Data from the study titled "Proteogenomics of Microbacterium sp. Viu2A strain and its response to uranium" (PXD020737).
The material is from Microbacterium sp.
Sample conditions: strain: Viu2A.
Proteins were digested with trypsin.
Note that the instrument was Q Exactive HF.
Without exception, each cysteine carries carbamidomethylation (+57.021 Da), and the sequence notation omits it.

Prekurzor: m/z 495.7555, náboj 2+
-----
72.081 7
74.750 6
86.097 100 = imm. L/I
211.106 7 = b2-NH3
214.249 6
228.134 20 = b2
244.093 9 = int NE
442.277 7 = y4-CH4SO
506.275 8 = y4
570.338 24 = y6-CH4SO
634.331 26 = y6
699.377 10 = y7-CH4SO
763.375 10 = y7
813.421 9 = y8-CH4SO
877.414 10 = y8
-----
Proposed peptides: {"INEGAAM[+15.9949]IR": "99%"}
Modifications: oxidation on M7
Formula: C40H71N13O14S
Calculated monoisotopic mass: 989.4964 Da
Bond coverage: 4 of 8
Protein match: Pyridoxal 5'-phosphate synthase subunit PdxS (pdxS, A0AAD3X558)
Location: 142-150
Neutral mass: 989.496 Da
Stretches of unproven order: G4-A5, A6-R9